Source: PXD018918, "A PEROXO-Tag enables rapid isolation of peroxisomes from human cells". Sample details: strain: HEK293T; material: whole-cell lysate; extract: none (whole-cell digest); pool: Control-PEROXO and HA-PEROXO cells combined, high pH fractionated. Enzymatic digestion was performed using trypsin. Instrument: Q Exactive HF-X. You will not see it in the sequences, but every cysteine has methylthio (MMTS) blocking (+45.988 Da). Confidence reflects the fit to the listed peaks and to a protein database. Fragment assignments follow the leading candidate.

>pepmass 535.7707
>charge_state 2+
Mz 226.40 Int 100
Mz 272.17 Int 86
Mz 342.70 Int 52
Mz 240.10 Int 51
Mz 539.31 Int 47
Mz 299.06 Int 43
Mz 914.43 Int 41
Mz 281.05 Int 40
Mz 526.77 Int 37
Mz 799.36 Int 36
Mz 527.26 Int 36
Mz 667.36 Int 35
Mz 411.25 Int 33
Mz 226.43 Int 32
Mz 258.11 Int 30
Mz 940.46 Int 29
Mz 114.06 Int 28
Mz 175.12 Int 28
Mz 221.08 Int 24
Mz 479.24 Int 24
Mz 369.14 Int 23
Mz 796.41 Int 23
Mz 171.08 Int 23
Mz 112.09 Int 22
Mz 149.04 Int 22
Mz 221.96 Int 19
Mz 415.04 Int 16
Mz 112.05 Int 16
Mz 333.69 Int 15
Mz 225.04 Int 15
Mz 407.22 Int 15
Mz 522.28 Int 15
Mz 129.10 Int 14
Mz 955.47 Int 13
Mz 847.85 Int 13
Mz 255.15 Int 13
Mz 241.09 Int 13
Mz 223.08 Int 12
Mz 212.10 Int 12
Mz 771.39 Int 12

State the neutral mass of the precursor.
Computed: 1069.527 Da. Method: (m/z − 1.00728) × 2.

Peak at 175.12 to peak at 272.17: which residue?
For a gap of 97.05, the match is proline (P), with residue mass 97.05.

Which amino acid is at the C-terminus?
Residue: arginine (R).

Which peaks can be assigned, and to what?
y1 +R = 175.12, y2 +P = 272.17, y5++ +QQR = 342.70, y6++ +E = 407.22, y8++ +GS = 479.24, b1 +[Acetyl]-A = 114.06, b2 +G = 171.08, b3 +S = 258.11, b7 = 799.36, y2-NH3 = 255.15, y3-NH3 = 411.25, y4-NH3 = 539.31, y5-NH3 = 667.36, y6-NH3 = 796.41, y8-NH3 = 940.46, b3-H2O = 240.10, b4-H2O = 369.14, p-H2O++ = 526.77, p-NH3++ = 527.26, immonium R-NH3 = 112.09

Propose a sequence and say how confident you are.
[Acetyl]-AGSEQQRPR (99%)

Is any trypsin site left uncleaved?
No, none.

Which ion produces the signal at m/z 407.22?
The identity of the m/z 407.22 peak is y6++: the last 6 residues (EQQRPR), charge 2+.

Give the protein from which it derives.
Tetratricopeptide repeat protein 39C (TTC39C, Q8N584), residues 2 to 10.